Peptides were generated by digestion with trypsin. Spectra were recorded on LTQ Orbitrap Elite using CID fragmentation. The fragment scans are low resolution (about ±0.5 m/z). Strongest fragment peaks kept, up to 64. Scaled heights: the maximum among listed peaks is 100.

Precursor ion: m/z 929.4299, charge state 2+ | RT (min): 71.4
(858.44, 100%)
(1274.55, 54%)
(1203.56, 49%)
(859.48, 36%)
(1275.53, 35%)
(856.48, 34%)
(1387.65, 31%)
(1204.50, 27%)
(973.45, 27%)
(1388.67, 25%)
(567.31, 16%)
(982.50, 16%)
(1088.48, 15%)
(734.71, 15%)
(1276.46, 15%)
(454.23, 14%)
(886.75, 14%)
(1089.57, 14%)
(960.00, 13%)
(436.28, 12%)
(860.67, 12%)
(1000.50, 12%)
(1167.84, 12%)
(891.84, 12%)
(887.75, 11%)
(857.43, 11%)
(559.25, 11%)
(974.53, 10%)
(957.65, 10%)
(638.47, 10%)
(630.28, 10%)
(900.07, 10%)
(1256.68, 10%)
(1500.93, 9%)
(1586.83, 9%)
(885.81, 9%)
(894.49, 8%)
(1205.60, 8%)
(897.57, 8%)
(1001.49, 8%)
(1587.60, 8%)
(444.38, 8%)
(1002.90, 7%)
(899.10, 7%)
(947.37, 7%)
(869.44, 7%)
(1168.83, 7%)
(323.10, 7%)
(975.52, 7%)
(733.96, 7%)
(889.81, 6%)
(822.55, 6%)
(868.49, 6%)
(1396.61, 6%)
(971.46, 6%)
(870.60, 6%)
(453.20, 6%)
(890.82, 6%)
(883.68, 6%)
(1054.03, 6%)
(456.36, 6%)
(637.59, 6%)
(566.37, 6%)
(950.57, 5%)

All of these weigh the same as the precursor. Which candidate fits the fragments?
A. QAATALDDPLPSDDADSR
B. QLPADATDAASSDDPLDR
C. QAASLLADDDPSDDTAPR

C

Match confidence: very high
Interpreted peaks:
ion	m/z
y4	444.38
b5-H2O	453.20
b5-NH3	454.23
y5	559.25
b6-H2O	566.37
b6-NH3	567.31
b7-NH3	638.47
y17-H2O^2	856.48
y8	858.44
y8 isotope	859.48
b9-NH3	868.49
y9	973.45
y9 isotope	974.53
b10-H2O	982.50
b10	1000.50
b10 isotope	1001.49
y10	1088.48
y10 isotope	1089.57
y11	1203.56
y11 isotope	1204.50
y12	1274.55
y12 isotope	1275.53
y13	1387.65
y13 isotope	1388.67
b14-H2O	1396.61
b16	1586.83